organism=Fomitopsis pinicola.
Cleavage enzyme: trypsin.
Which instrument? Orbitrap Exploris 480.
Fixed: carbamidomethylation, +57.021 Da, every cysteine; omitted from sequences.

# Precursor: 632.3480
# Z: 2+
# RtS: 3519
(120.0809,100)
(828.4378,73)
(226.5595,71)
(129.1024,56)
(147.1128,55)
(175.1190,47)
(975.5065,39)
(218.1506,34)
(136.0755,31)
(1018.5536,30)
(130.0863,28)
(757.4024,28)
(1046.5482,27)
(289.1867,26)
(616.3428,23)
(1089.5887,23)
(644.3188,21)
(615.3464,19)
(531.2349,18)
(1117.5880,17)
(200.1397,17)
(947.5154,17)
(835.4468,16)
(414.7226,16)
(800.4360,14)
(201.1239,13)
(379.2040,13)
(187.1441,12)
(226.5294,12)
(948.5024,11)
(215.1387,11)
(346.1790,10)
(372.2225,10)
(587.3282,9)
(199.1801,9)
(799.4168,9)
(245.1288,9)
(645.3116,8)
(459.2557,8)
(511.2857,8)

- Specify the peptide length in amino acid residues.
  11 residues in total.

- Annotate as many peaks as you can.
  120.0809 [immonium F], 129.1024 [y1-H2O], 130.0863 [y1-NH3], 147.1128 [y1], 200.1397 [y2-H2O], 201.1239 [y2-NH3], 218.1506 [y2], 289.1867 [y3], 379.2040 [b6++], 414.7226 [b7++], 531.2349 [b4], 644.3188 [b5], 757.4024 [b6], 828.4378 [b7], 947.5154 [a8], 975.5065 [b8], 1018.5536 [a9], 1046.5482 [b9], 1089.5887 [y10-H2O], 1117.5880 [b10]

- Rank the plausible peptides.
  RVCDLLAFAAK, 0.99

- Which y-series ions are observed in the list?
  y1, y2 and y3.